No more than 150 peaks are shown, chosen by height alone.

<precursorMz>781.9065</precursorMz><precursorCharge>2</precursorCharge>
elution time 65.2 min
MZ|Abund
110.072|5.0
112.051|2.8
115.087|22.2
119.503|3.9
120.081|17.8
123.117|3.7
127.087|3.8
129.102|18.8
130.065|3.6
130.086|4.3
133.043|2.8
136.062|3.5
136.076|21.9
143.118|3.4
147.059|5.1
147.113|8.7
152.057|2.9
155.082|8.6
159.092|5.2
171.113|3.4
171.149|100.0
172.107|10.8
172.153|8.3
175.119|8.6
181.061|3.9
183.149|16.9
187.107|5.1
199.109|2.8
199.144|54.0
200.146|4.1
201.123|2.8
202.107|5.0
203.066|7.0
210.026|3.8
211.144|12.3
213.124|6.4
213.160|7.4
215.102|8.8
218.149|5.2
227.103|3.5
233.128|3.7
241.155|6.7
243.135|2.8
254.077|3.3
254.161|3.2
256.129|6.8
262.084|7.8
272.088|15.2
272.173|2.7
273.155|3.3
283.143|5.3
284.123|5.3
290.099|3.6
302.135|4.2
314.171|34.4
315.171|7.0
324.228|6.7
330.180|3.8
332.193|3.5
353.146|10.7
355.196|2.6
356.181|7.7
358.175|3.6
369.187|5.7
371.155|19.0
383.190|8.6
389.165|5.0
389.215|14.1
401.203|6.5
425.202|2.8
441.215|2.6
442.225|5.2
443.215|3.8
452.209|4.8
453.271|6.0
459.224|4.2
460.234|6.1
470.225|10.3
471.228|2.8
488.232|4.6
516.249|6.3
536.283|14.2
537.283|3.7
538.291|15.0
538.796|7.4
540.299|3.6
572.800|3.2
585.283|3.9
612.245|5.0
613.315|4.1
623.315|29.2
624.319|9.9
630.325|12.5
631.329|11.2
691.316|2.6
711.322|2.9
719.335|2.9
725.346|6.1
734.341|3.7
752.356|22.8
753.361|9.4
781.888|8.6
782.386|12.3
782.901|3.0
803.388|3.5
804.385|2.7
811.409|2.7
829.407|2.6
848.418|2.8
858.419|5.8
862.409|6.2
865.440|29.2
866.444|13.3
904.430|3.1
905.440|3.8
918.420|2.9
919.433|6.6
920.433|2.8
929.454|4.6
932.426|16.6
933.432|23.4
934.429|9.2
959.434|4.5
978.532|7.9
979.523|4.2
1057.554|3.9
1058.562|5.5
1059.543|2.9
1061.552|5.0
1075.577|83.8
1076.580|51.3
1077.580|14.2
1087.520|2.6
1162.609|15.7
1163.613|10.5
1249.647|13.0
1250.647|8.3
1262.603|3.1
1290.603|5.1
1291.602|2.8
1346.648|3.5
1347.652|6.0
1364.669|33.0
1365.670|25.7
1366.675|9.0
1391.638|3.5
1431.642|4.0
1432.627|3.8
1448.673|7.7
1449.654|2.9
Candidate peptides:
* VVDSSPILESFGNAK, probability 99%
PTMs: none
Formula: C69H111N17O24
Backbone bonds with an ion: 13 of 14
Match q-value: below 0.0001
Neutral mass: 1561.798 Da
Order taken from the database: none
Assigned peaks: y1+ (147.11) | y2+ (218.15) | y3+ (332.19) | y4+ (389.22) | y5+ (536.28) | y6+ (623.32) | y7+ (752.36) | y8+ (865.44) | y9+ (978.53) | y10+ (1075.58) | y10++ (538.29) | y11+ (1162.61) | y12+ (1249.65) | y13+ (1364.67) | b2+ (199.14) | b3+ (314.17) | b4+ (401.20) | b5+ (488.23) | b6+ (585.28) | y1-H2O+ (129.10) | y1-NH3+ (130.09) | y2-NH3+ (201.12) | y7-H2O+ (734.34) | y8-NH3+ (848.42) | y11-H2O++ (572.80) | y13-H2O+ (1346.65) | y13-NH3+ (1347.65) | b4-H2O+ (383.19) | b5-H2O+ (470.23) | a2+ (171.15) | int(PI-CO) (183.15) | int(VD-CO) (187.11) | int(DS) (203.07) | int(PI) (211.14) | int(VD) (215.10) | int(LE) (243.14) | int(DSS-H2O) (272.09) | int(VDS-H2O) (284.12) | int(DSS) (290.10) | int(VDS) (302.14) | int(PIL) (324.23) | int(VDSS) (389.17) | int(PILE) (453.27) | int(PILES) (540.30) | imm F (120.08) | a2+ isotope (172.15) | b2+ isotope (200.15) | b3+ isotope (315.17) | b5-H2O+ isotope (471.23) | y5+ isotope (537.28) | y10++ isotope (538.80) | y6+ isotope (624.32) | y7+ isotope (753.36) | y8+ isotope (866.44) | y10+ isotope (1076.58) | y10+ 2nd isotope (1077.58) | y11+ isotope (1163.61) | y12+ isotope (1250.65) | y13+ isotope (1365.67) | y13+ 2nd isotope (1366.68)

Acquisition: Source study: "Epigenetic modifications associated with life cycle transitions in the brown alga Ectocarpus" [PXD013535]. Sample from Ectocarpus siliculosus. Sample conditions: strain: Ec32; material: histones from isolated nuclei; extract: acid-extracted histones, SDS-PAGE gel band, protease digest. Proteins were digested with trypsin. Spectra were recorded on Q Exactive HF-X using HCD fragmentation.